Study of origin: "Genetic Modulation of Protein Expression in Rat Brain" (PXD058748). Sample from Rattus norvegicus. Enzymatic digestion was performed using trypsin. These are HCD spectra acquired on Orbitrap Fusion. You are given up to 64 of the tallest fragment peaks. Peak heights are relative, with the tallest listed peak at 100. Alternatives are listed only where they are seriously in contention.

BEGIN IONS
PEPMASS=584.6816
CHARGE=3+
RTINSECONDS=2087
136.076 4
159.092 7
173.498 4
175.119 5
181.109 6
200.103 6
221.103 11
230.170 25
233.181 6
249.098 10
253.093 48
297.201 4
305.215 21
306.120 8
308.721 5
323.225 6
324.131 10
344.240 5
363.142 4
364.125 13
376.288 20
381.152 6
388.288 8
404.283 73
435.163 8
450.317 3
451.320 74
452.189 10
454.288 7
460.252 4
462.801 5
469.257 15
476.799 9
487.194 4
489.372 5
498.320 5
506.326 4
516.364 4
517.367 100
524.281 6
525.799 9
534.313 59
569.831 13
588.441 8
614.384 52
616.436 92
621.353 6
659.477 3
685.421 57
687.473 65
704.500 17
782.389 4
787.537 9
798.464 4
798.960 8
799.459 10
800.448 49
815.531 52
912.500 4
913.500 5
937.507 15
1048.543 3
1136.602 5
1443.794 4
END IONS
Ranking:
  [TMTpro]-VLVAQHDAYK[TMTpro] | 99%
Formula: C68[13C]14H132N16[15N]4O21
Calculated mass: 1751.0227 Da
Mass error: +0.2 ppm
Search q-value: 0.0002
Source protein: Electron transfer flavoprotein subunit alpha, mitochondrial (Etfa, P13803)
Residues: 76-85
Organism: Rattus norvegicus
Precursor neutral mass: 1751.023 Da
Peak annotations:
m/z 451.320: y1
m/z 614.384: y2
m/z 685.421: y3
m/z 800.448: y4
m/z 937.507: y5
m/z 469.257: y5++
m/z 1136.602: y7
m/z 404.283: b1
m/z 517.367: b2
m/z 616.436: b3
m/z 687.473: b4
m/z 815.531: b5
m/z 476.799: b6++
m/z 534.313: b7++
m/z 569.831: b8++
m/z 460.252: y5-H2O++
m/z 1048.543: y6-NH3
m/z 524.281: y6-H2O++
m/z 525.799: b7-NH3++
m/z 376.288: a1
m/z 489.372: a2
m/z 588.441: a3
m/z 659.477: a4
m/z 787.537: a5
m/z 200.103: int AQ
m/z 253.093: int HD
m/z 324.131: int HDA
m/z 381.152: int QHD
m/z 452.189: int AQHD
m/z 487.194: int HDAY
m/z 136.076: Imm-Y
m/z 305.215: whole tag